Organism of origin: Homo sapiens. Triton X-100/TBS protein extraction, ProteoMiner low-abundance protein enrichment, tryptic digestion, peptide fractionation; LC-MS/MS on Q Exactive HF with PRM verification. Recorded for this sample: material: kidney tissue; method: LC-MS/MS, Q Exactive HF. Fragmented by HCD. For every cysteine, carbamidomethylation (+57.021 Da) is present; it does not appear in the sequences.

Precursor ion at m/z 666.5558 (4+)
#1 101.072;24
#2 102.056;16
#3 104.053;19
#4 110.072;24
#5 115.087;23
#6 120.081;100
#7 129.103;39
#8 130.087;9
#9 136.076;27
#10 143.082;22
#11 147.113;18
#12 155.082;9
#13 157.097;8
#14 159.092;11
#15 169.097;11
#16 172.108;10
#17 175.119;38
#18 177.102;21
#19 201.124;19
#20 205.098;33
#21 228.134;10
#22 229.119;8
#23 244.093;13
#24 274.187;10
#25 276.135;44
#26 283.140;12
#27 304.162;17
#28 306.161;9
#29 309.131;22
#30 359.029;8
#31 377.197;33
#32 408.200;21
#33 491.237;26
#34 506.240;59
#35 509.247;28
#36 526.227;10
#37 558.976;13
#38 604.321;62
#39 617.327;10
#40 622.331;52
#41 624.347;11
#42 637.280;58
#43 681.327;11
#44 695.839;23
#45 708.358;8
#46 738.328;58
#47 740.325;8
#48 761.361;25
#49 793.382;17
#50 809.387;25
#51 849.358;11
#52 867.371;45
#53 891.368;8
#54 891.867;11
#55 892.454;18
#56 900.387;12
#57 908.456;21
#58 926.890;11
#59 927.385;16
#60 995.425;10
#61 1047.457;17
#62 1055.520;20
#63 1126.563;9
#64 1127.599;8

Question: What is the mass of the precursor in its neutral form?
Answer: Taking the proton mass 1.00728 off the m/z and then multiplying by 4 gives 2662.194 Da.

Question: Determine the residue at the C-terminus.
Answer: R, arginine.

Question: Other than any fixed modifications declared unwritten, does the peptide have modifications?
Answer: No, none.

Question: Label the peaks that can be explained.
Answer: imm. Q 101.072 | imm. E 102.056 | imm. M 104.053 | imm. H 110.072 | imm. F 120.081 | internal-PG 155.082 | y1+ 175.119 | internal-VT 201.124 | internal-QD 244.093 | internal-FQ 276.135 | internal-PGQ 283.140 | y2+ 306.161 | b3+ 309.131 | y3+ 377.197 | b4+ 408.200 | b5-H2O+ 491.237 | y4+ 506.240 | b5+ 509.247 | internal-PGQQD 526.227 | b6-H2O+ 604.321 | b6+ 622.331 | y5+ 637.280 | b13++ 695.839 | y6+ 738.328 | b14++ 761.361 | y7-H2O+ 849.358 | y7+ 867.371 | y8+ 995.425

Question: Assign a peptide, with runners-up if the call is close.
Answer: NGHVTIPGQQDKDMFQETMEAMR 99%